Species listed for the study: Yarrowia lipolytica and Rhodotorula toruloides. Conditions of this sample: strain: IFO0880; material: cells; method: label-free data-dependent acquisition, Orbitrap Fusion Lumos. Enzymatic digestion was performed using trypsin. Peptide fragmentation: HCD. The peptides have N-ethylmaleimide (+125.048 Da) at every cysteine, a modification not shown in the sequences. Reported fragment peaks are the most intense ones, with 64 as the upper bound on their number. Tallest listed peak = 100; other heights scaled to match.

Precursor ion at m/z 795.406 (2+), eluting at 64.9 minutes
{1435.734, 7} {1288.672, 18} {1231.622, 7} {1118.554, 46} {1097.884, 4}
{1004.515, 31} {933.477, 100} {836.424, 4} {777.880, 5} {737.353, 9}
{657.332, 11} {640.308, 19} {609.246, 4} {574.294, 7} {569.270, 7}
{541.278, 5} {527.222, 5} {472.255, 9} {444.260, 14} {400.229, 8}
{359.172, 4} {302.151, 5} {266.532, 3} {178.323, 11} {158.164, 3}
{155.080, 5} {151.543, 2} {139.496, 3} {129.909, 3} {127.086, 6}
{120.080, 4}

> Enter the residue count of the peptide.
Length: 16 residues.

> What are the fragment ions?
- 400.229: y4
- 574.294: y6
- 737.353: y7
- 836.424: y8
- 933.477: y9
- 1004.515: y10
- 1118.554: y11
- 1231.622: y12
- 1288.672: y13
- 1435.734: y14
- 155.080: b2
- 302.151: b3
- 359.172: b4
- 472.255: b5
- 657.332: b7
- 569.270: b6-NH3
- 640.308: b7-NH3
- 127.086: a2
- 444.260: a5
- 120.080: Imm-F

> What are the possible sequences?
GPFGLNAPVYSSPAGR 99%

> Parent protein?
GATA transcription factor (Rt10032_c17g5865, A0A511KN86, Rhodotorula toruloides), residues 899 to 914; the same sequence is also encoded elsewhere (other genes: 2).